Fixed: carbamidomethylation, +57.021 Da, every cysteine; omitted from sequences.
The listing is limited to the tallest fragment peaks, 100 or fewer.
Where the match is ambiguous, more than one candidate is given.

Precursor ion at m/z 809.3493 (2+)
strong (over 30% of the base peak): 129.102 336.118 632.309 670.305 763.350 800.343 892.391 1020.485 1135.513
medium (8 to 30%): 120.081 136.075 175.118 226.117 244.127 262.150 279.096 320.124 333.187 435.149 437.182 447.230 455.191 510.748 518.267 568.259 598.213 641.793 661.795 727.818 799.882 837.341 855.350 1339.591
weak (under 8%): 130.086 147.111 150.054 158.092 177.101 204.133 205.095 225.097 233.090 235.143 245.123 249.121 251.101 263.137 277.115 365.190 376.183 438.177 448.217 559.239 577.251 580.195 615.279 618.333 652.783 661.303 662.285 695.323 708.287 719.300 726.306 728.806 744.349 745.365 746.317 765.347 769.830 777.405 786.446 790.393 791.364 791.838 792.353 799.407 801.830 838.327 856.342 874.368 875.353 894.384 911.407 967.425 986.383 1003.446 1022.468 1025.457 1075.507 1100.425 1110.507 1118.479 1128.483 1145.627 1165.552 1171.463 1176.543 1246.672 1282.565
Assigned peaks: 175.118 (y(1)); 262.150 (y(2)); 333.187 (y(3)); 447.230 (y(4)); 518.267 (y(5)); 632.309 (y(6)); 763.350 (y(7)); 892.391 (y(8)); 1020.485 (y(9)); 510.748 (y(9)^2); 1135.513 (y(10)); 568.259 (y(10)^2); 641.793 (y(11)^2); 1339.591 (y(12)); 670.305 (y(12)^2); 727.818 (y(13)^2); 279.096 (b(2)); 336.118 (b(3)); 598.213 (b(5)); 726.306 (b(6)); 855.350 (b(7)); 986.383 (b(8)); 1100.425 (b(9)); 1171.463 (b(10)); 158.092 (y(1)-NH3); 245.123 (y(2)-NH3); 615.279 (y(6)-NH3); 746.317 (y(7)-NH3); 1118.479 (y(10)-NH3); 661.303 (y(12)-H2O^2); 661.795 (y(12)-NH3^2); 719.300 (y(13)-NH3^2); 837.341 (b(7)-H2O); 838.327 (b(7)-NH3); 251.101 (a(2)); 800.343 (parent-H2O^2); 177.101 (internal GF-CO); 205.095 (internal GF); 244.127 (internal DK); 320.124 (internal DGF); 435.149 (internal DGFD); 448.217 (internal GFDK); 120.081 (immonium F); 136.075 (immonium Y)
Call: YDGFDKEMNANASR [confident, 99%]
Modified residues: none
Chemical formula: C67H100N20O25S
Mass error: -3.0 ppm
Explained intensity: 73%
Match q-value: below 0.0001

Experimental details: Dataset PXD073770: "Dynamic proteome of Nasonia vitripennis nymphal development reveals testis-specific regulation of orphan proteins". Organism of origin: Nasonia vitripennis. Peptides were produced with trypsin as the protease. Mass spectrometer used: Q Exactive HF.